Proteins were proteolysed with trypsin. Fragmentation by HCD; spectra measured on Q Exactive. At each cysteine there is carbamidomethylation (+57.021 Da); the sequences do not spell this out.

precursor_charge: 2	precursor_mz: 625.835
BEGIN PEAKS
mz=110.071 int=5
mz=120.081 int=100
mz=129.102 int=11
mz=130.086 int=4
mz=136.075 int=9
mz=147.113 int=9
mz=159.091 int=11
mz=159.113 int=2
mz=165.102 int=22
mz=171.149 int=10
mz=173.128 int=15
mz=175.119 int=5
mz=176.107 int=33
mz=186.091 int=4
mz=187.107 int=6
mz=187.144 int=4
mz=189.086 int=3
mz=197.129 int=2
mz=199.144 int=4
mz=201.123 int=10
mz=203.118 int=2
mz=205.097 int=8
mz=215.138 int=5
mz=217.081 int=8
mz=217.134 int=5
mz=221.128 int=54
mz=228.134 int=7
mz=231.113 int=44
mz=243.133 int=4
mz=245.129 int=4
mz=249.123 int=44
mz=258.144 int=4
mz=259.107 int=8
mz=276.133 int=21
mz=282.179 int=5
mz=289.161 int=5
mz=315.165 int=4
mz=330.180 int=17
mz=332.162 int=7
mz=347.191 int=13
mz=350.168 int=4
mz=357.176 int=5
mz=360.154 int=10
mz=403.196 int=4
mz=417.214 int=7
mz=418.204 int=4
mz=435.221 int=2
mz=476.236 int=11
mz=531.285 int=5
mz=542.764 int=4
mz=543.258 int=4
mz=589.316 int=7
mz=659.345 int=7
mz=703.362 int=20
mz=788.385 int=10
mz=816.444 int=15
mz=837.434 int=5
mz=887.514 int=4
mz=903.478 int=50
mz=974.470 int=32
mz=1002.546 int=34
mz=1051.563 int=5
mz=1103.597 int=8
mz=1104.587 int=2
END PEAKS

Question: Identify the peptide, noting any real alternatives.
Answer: FTVSINIEAEK - 99%

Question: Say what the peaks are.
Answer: y1 (147.113), y3 (347.191), y4 (476.236), y5 (589.316), y6 (703.362), y7 (816.444), y8 (903.478), y9 (1002.546), y10 (1103.597), b2 (249.123), b4 (435.221), y1-18 (129.102), y1-17 (130.086), y2-18 (258.144), b2-18 (231.113), b3-18 (330.180), b4-18 (417.214), a2 (221.128), int VS-28 (159.113), int TV-28 (173.128), int VS (187.107), int TV (201.123), int IE-28 (215.138), int IN (228.134), int IE (243.133), int SIN (315.165), int NIE (357.176), imm F (120.081)

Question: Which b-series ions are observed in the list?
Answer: b2 and b4.

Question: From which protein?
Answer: Inter-alpha-trypsin inhibitor heavy chain H4-like (PSYICH_LOCUS14615, A0A9P0D959), residues 171 to 181.

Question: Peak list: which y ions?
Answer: y1, y3, y4, y5, y6, y7, y8, y9 and y10.